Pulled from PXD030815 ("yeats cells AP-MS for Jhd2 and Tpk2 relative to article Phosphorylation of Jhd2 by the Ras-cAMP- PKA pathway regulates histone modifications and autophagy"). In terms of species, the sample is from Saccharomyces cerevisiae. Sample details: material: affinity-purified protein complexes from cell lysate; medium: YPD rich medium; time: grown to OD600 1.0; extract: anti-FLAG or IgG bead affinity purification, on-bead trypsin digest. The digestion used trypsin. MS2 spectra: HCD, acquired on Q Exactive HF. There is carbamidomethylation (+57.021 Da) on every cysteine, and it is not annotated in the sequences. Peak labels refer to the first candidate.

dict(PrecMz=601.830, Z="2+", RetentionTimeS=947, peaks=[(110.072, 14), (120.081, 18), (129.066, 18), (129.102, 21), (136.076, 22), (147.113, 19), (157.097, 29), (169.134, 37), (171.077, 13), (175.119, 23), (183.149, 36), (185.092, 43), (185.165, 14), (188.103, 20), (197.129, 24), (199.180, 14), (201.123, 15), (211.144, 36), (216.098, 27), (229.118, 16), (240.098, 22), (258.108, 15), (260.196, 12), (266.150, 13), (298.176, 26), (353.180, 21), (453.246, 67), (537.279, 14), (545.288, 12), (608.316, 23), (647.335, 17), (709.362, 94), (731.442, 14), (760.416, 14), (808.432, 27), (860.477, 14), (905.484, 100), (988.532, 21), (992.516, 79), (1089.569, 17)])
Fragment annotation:
| m/z | ion |
|---|---|
| 175.119 | y1 |
| 537.279 | y4 |
| 608.316 | y5 |
| 709.362 | y6 |
| 808.432 | y7 |
| 905.484 | y8 |
| 453.246 | y8 2+ |
| 992.516 | y9 |
| 1089.569 | y10 |
| 545.288 | y10 2+ |
| 211.144 | b2 |
| 298.176 | b3 |
| 183.149 | a2 |
| 157.097 | internal-PS-CO |
| 169.134 | internal-PV-CO |
| 185.092 | internal-PS |
| 197.129 | internal-PV |
| 201.123 | internal-VT |
| 136.076 | Imm-Y |
Match: LPSPVTAQAYR (99%)
Calculated monoisotopic mass: 1201.6455 Da
Matched intensity: 67%
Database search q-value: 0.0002
Protein match: Elongation factor 2 (EFT1, P32324)
Protein's organism: Saccharomyces cerevisiae
Observed mass: 1201.645 Da
Cleavage: one end was not made by the enzyme
Stretches of unproven order: Q8-Y10